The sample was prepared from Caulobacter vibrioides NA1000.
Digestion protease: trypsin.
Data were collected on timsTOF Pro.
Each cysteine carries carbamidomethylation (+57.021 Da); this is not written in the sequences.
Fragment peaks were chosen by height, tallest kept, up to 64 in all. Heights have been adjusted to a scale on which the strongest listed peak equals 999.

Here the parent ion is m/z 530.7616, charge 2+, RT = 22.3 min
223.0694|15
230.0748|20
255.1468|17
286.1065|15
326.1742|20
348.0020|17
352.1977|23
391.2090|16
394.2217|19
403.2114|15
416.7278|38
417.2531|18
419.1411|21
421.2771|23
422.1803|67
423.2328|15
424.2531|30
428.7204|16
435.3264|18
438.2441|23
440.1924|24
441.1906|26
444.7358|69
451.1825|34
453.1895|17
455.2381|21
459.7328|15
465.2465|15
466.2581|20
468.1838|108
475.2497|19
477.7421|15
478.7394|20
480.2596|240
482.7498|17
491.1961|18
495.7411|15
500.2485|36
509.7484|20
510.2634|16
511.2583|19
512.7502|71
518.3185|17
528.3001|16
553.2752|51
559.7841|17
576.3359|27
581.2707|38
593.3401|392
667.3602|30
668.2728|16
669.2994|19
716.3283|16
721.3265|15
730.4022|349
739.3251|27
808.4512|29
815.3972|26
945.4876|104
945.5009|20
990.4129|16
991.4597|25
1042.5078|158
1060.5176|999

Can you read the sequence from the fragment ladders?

Taking the precursor at m/z 530.7616 with its charge of 2+, we get a neutral mass of 1059.509 Da.

The y-ion series, read from the C-terminus, with a start of 19.018 (water plus a proton):
y? 480.2596: +461.2418 = a stretch that the mass alone does not identify
y? 593.3401: +113.0805 = L/I
y? 730.4022: +137.0621 = H
y? 945.4876: +215.0854 = a gap that may be N + T, or Q + S (this step gives no order)
Remaining mass between the last y ion and MH+: 115.03 = D

b series | from N-terminus | start H+ (1.007):
b? 230.0748: +229.0675 = a gap that may be D + N (this step gives no order)
b? 468.1838: +238.1090 = a gap that may be H + T (this step gives no order)
b? 581.2707: +113.0869 = L/I
b? 739.3251: +158.0544 = a gap that may be A + S, or G + T (this step gives no order)
(MH+ - H2O) less the final b ion: 303.18 = a gap that may be F + R (this step gives no order)

Joining the ladders at b 230.0748 and y 945.4876: 114.04 = a gap consistent with N, or G + G
Joining the ladders at b 230.0748 and y 730.4022: 101.05 = T

What the steps support is D(114.04 Da)THL(158.0544 Da)(303.18 Da); they leave the rest open. L is written for L/I.

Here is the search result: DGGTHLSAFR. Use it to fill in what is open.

- GG: calculated 114.043, observed 114.04
- SA: calculated 158.069, observed 158.0544
- FR: calculated 303.170, observed 303.18
Its calculated mass is 1059.510 Da, and the precursor gives 1059.509.

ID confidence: near certain
What each peak is:
- 480.2596: y(4)
- 593.3401: y(5)
- 730.4022: y(6)
- 444.7358: y(8)++
- 945.4876: y(9)
- 230.0748: b(3)
- 468.1838: b(5)
- 581.2707: b(6)
- 739.3251: b(8)
- 721.3265: b(8)-H2O
- 553.2752: a(6)
- 1060.5176: parent
- 352.1977: THL internal